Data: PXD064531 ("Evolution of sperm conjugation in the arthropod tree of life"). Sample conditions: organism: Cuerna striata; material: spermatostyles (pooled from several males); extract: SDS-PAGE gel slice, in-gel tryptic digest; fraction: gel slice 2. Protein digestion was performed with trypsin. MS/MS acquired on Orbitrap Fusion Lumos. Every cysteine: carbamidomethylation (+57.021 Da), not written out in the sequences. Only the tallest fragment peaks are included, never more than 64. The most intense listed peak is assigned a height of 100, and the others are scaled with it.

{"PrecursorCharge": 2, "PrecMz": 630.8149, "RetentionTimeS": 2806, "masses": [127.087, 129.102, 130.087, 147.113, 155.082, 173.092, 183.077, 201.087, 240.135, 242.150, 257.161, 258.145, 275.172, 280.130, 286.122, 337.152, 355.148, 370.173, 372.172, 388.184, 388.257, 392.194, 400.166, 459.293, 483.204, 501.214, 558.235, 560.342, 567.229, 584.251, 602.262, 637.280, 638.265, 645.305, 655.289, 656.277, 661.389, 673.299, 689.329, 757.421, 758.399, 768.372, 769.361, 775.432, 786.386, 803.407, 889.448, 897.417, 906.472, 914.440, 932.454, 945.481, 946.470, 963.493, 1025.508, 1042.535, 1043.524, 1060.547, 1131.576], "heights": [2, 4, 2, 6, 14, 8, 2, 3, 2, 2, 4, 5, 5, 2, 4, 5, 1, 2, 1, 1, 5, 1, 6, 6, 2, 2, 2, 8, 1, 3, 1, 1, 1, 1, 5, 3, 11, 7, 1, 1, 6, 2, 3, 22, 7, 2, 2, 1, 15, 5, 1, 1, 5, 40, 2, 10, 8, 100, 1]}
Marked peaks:
| m/z | ion |
|---|---|
| 147.113 | y(1) |
| 275.172 | y(2) |
| 388.257 | y(3) |
| 459.293 | y(4) |
| 560.342 | y(5) |
| 661.389 | y(6) |
| 775.432 | y(7) |
| 906.472 | y(8) |
| 963.493 | y(9) |
| 1060.547 | y(10) |
| 1131.576 | y(11) |
| 201.087 | b(2) |
| 129.102 | y(1)-H2O |
| 130.087 | y(1)-NH3 |
| 257.161 | y(2)-H2O |
| 258.145 | y(2)-NH3 |
| 757.421 | y(7)-H2O |
| 758.399 | y(7)-NH3 |
| 889.448 | y(8)-NH3 |
| 945.481 | y(9)-H2O |
| 946.470 | y(9)-NH3 |
| 1042.535 | y(10)-H2O |
| 1043.524 | y(10)-NH3 |
| 183.077 | b(2)-H2O |
| 280.130 | b(3)-H2O |
| 337.152 | b(4)-H2O |
| 173.092 | a(2) |
| 127.087 | internal-PG-CO |
| 155.082 | internal-PG |
| 242.150 | internal-LQ |
| 286.122 | internal-PGM |
| 388.184 | internal-NTTA |
| 400.166 | internal-PGMN |
| 501.214 | internal-PGMNT |
| 602.262 | internal-PGMNTT |
Candidate sequences:
1. EAPGMNTTALQK, confident, 99%
Elemental formula: C52H89N15O19S | Explained intensity: 85% | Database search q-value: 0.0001 | Neutral mass: 1259.615 Da